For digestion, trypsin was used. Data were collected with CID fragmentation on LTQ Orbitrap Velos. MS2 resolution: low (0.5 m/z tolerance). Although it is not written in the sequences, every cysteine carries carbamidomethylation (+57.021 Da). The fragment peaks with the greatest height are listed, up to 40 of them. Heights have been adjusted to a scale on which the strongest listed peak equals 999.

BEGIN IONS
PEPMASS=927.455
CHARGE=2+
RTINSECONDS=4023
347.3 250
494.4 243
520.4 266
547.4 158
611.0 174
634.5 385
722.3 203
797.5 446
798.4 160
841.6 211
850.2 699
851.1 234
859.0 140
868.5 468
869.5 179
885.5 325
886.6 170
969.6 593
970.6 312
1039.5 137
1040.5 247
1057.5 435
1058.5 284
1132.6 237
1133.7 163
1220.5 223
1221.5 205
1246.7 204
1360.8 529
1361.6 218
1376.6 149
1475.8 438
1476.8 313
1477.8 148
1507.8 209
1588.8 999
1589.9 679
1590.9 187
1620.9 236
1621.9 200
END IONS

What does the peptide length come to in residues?
Peptide length = 16 residues.

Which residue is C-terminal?
Lysine, i.e. K.

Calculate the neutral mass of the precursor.
That works out to 1852.895 Da: (m/z − 1.00728) × 2.

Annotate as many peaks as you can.
347.3 -> y3 | 494.4 -> b4 | 547.4 -> y5 | 611.0 -> b10++ | 634.5 -> y6 | 722.3 -> b6 | 797.5 -> y7 | 798.4 -> y7 13C | 850.2 -> y15-H2O++ | 859.0 -> y15++ | 868.5 -> y8 | 869.5 -> y8 13C | 885.5 -> b7 | 886.6 -> b7 13C | 969.6 -> y9 | 970.6 -> y9 13C | 1039.5 -> b9-H2O | 1040.5 -> b9-NH3 | 1057.5 -> b9 | 1058.5 -> b9 13C | 1132.6 -> y10 | 1133.7 -> y10 13C | 1220.5 -> b10 | 1221.5 -> b10 13C | 1246.7 -> y11 | 1360.8 -> y12 | 1361.6 -> y12 13C | 1376.6 -> b12-H2O | 1475.8 -> y13 | 1476.8 -> y13 13C | 1507.8 -> b13 | 1588.8 -> y14 | 1589.9 -> y14 13C | 1620.9 -> b14 | 1621.9 -> b14 13C

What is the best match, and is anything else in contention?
{"HQLDNNYTAYSSILSK": 0.99}